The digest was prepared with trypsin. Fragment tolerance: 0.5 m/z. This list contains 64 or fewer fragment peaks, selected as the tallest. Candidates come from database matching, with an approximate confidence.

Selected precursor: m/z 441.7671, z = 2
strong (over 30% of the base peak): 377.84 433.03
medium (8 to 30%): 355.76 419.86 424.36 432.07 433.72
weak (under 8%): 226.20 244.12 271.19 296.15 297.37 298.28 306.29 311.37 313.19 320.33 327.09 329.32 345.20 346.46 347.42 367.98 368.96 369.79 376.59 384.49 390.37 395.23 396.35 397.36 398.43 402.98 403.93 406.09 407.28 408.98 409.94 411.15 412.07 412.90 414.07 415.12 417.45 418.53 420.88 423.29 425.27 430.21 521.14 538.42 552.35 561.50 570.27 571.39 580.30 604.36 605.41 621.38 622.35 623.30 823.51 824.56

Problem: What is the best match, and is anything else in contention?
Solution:
1. RRPQTPK (confidence 95%)

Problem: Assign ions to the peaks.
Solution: y2 at 244.12; y5 at 570.27; b2 at 313.19; b4 at 538.42; y2-H2O at 226.20; y3-H2O at 327.09; b5-NH3 at 622.35; parent-H2O²⁺ at 433.03; parent-NH3²⁺ at 433.72; y5 M+1 at 571.39; b5-NH3 M+1 at 623.30